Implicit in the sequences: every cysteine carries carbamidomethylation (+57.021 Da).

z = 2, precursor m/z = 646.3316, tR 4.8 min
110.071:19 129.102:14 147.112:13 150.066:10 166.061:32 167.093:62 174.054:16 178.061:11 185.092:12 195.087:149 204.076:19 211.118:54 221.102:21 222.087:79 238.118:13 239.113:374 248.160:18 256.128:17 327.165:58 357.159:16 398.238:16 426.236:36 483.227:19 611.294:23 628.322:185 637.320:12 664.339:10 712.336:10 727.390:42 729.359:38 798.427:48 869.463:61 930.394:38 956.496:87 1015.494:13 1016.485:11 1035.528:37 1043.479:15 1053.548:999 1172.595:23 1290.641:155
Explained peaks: 628.322 [y5]; 727.390 [y6]; 798.427 [y7]; 869.463 [y8]; 956.496 [y9]; 1053.548 [y10]; 239.113 [b2]; 664.339 [b7]; 611.294 [y5-NH3]; 1172.595 [y11-H2O]; 221.102 [b2-H2O]; 211.118 [a2]; 637.320 [parent-H2O^2+]; 185.092 [int PS]; 238.118 [int PSA-H2O]; 256.128 [int PSA]; 327.165 [int PSAA]; 357.159 [int PVC]; 426.236 [int PSAAV]; 110.071 [imm. H]
Proposed sequence: THPSAAVPVCPR [firm]
PTMs: only the fixed ones; Monoisotopic mass: 1290.6503 Da; Matched intensity: 73%; Cleavages seen: 6 of 11; Measured neutral mass: 1290.649 Da; Residues whose order the peaks leave open: T1-H2, P8-R12

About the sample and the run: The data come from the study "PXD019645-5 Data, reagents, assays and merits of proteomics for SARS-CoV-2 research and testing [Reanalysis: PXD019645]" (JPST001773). Proteins were cut into peptides with trypsin. What were the spectra measured on? Orbitrap Fusion Lumos.